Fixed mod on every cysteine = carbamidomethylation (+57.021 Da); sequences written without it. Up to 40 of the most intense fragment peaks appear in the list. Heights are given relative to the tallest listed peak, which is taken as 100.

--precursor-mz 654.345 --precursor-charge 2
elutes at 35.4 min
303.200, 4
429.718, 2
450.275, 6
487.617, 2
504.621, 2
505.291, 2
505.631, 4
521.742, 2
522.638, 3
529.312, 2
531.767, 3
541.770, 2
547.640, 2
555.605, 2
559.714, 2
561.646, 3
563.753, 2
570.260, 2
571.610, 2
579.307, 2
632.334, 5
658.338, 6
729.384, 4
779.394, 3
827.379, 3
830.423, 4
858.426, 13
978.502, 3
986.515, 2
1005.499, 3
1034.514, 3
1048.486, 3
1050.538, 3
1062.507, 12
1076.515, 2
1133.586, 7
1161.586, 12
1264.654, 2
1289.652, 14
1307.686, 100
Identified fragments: 303.200 [y3] | 450.275 [y4] | 579.307 [y5] | 779.394 [y7] | 1050.538 [y10] | 529.312 [b5] | 729.384 [b7] | 858.426 [b8] | 429.718 [b8²⁺] | 1005.499 [b9] | 1062.507 [b10] | 531.767 [b10²⁺] | 1161.586 [b11] | 632.334 [y6-H2O] | 1133.586 [a11] | 1307.686 [parent]
Hits:
#1 TRASLEAEFGVK [99%]
Mods: none; Chemical formula: C57H94N16O19; Monoisotopic mass: 1306.6881 Da; Intensity explained: 71%; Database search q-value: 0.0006; Observed mass: 1306.675 Da; Order not fixed by the main ion series: T1-R2, A3-L5, E6-A7

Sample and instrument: The peptides result from digestion with trypsin. Instrument for these spectra: timsTOF Pro.